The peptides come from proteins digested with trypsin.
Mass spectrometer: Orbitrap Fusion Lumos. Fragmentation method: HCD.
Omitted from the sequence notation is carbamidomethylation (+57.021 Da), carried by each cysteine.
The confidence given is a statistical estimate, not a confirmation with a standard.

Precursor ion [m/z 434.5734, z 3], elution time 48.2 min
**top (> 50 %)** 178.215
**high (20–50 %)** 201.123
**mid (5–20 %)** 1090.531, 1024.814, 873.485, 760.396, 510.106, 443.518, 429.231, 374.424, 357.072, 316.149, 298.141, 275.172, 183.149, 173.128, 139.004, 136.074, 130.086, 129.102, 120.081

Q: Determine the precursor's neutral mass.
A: In daltons, 1300.698, from (m/z − 1.00728) × 3.

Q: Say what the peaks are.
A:
- b2, 201.123
- y1-H2O, 129.102
- b3, 316.149
- y7, 873.485
- a2, 173.128
- y6, 760.396
- y3, 275.172
- b3-H2O, 298.141
- b4, 429.231
- y1-NH3, 130.086

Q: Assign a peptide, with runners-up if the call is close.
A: LSDILNEK(gg)AGK (confidence 0.99)

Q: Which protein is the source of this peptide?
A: Fanconi anemia group I protein (FANCI, Q9NVI1), residues 781 to 791.